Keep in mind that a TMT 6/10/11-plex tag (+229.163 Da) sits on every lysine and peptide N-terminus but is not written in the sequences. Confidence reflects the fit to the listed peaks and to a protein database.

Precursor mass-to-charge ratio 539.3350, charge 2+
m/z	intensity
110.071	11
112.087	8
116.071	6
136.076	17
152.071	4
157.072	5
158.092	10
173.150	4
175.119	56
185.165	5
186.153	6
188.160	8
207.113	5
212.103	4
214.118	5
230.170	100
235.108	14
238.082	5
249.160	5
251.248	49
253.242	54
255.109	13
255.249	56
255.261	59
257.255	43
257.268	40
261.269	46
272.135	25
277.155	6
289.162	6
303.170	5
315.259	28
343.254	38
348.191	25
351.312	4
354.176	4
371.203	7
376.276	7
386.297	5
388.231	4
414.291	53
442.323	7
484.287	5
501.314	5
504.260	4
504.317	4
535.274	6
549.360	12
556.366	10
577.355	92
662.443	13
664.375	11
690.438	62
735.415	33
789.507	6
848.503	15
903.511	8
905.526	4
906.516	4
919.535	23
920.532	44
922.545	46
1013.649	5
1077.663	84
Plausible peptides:
- IAYLVNR (0.99)
Modified residues: only the fixed ones
Molecular formula: C47[13C]4H85N12[15N]O12
Explained intensity: 52%
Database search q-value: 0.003
Termini: one end was not made by the enzyme
Identified fragments:
112.087: immonium R-NH3
136.076: immonium Y
158.092: y1-NH3+
175.119: y1+
230.170: tag ion
272.135: y2-NH3+
289.162: y2+
315.259: a1+
343.254: b1+
348.191: internal AYL
371.203: y3-NH3+
386.297: a2+
388.231: y3+
414.291: b2+
484.287: y4-NH3+
501.314: y4+
549.360: a3+
577.355: b3+
662.443: a4+
664.375: y5+
690.438: b4+
735.415: y6+
789.507: b5+
1077.663: p+

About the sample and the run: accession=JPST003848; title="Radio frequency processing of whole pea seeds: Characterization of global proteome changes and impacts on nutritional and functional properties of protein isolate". Organism: Lathyrus oleraceus subsp. oleraceus. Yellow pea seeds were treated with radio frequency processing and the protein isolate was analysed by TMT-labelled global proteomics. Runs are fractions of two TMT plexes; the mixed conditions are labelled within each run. Conditions of this sample: material: seed protein isolate. The peptides result from digestion with trypsin. Instrument for these spectra: Q Exactive.